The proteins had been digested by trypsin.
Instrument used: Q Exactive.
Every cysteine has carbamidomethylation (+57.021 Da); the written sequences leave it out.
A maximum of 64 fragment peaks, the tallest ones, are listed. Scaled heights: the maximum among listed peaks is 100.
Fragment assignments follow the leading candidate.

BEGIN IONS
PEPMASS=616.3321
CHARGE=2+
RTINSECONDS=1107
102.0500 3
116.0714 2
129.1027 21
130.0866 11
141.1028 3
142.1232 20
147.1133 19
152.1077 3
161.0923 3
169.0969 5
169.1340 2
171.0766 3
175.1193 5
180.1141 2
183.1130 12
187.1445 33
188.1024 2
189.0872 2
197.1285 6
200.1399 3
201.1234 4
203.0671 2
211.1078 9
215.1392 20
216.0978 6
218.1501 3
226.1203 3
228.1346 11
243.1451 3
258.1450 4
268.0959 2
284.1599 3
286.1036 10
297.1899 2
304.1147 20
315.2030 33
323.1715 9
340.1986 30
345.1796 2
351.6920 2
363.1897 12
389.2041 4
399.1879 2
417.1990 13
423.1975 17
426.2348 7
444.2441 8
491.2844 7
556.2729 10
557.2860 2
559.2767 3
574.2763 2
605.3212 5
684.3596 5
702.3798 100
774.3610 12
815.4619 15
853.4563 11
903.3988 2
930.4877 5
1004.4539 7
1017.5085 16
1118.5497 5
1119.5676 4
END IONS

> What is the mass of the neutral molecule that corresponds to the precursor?
By the relation M = (m/z − 1.00728) × 2, M is 1230.650 Da.

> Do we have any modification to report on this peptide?
No reportable modification.

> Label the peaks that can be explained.
147.1133 = y1 +K, 363.1897 = y3 +SE, 491.2844 = y4 +K, 605.3212 = y5 +N, 702.3798 = y6 +P, 351.6920 = y6++, 815.4619 = y7 +I, 930.4877 = y8 +D, 1017.5085 = y9 +S, 215.1392 = b2 +IT, 417.1990 = b4 +SD, 129.1027 = y1-H2O, 130.0866 = y1-NH3, 258.1450 = y2-H2O, 345.1796 = y3-H2O, 684.3596 = y6-H2O, 197.1285 = b2-H2O, 284.1599 = b3-H2O, 399.1879 = b4-H2O, 426.2348 = b8-H2O++, 187.1445 = a2, 389.2041 = a4, 161.0923 = int TS-CO, 171.0766 = int TS-H2O, 189.0872 = int TS, 203.0671 = int SD, 243.1451 = int NK, 286.1036 = int TSD-H2O, 304.1147 = int TSD, 340.1986 = int PNK, 556.2729 = int PNKSE

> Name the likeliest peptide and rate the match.
ITSDIPNKSEK
Match probability: 0.99
Likely co-fragmented peptide: LNTENTDEPAK/2 at m/z 616.30, with 218.1501 = y2, 228.1346 = b2, 315.2030 = y3, 444.2441 = y4, 774.3610 = y7, 1004.4539 = y9